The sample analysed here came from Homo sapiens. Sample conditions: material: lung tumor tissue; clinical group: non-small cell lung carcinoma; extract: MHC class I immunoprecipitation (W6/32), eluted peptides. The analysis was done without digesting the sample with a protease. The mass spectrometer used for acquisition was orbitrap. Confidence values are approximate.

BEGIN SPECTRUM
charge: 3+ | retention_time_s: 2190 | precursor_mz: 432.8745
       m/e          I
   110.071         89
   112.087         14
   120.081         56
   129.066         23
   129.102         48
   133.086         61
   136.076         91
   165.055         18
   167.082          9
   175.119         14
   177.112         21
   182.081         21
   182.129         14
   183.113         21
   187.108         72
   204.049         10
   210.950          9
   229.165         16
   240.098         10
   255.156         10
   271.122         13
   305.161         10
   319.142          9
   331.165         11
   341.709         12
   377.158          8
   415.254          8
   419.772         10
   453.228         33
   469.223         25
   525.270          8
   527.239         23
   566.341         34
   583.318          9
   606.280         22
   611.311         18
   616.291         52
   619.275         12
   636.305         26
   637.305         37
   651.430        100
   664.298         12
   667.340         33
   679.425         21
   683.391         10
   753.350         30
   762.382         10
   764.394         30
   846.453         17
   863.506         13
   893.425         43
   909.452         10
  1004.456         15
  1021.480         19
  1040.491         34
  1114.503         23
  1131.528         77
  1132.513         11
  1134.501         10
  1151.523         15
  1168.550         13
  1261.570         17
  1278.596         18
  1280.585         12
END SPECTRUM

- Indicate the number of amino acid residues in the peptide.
  9 residues in total.

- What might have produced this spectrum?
  QQMRHYMRF (99%)

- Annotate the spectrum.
  y3	453.23
y4	616.29
y5	753.35
y6	909.45
y7	1040.49
y8	1168.55
b8	1131.53
y2-NH3	305.16
y8-NH3	1151.52
b2-NH3	240.10
b4-NH3	527.24
b5-NH3	664.30
b8-NH3	1114.50
imm(H)	110.07
imm(R-NH3)	112.09
imm(F)	120.08
imm(Y)	136.08

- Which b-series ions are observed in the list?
  b8.